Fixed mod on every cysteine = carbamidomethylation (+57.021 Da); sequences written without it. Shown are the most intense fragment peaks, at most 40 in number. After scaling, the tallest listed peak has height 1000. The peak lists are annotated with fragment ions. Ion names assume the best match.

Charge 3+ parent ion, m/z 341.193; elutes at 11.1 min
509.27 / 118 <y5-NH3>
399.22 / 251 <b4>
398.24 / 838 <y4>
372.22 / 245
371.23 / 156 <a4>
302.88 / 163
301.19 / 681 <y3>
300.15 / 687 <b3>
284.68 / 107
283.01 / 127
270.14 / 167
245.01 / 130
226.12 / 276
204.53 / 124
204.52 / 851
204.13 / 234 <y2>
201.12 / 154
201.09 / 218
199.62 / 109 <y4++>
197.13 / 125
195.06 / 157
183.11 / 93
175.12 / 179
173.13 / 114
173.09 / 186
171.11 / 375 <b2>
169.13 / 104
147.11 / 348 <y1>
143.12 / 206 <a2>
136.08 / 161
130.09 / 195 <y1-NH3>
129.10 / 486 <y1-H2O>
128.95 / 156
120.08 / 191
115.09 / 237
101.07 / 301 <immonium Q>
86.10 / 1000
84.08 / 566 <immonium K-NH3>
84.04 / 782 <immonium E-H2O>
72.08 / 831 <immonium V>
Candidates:
1. VAEVPQPPGK - 99%
Modifications: none
Matched intensity: 58%
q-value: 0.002
Order not shown by the fragments: V1-A2, P5-Q6

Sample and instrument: Sample species: Mus musculus. The sample: treatment: anti-MCCA antibody pull-down. The digest was prepared with trypsin. The spectra come from Q Exactive, and fragmentation was by HCD.